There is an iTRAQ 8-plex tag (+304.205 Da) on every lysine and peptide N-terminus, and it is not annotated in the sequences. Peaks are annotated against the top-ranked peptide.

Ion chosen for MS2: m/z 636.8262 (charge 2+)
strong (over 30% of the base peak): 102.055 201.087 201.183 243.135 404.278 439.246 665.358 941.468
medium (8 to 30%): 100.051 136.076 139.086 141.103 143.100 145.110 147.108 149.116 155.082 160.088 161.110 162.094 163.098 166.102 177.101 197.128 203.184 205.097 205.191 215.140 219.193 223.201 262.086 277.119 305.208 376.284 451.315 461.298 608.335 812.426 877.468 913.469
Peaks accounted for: [(404.278, "b(1) +V"), (461.298, "b(2) +G"), (608.335, "b(3) +M[Oxidation]"), (665.358, "b(4) +G"), (812.426, "b(5) +F"), (941.468, "b(6) +E"), (201.087, "y(2)-18"), (877.468, "b(6)-64"), (376.284, "a(1)"), (913.469, "a(6)"), (262.086, "internal-GM[Oxidation]G"), (102.055, "imm E")]
Peptide call: VGM[Oxidation]GFELEA
ID confidence: near certain
Other possibilities: nothing close
Chemical formula: C49[13C]7H89N12[15N]O18S; Precursor mass error: +0.3 ppm; Bond coverage: 6 of 8; Neutral mass: 1271.638 Da; Residues the ladder does not order: L7-A9

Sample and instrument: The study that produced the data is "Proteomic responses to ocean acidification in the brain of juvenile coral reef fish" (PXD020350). The sample was prepared from Acanthochromis polyacanthus. Experimental condition: material: whole brain; time: juvenile, 5 weeks old; extract: protein, tryptic peptides, SCX fractionated; mixed channels: control and elevated CO2 (short-term, long-term, inter-generational) for sensitive and tolerant parental phenotypes. Proteins were proteolysed with trypsin. The experiment used Q Exactive HF as its mass spectrometer.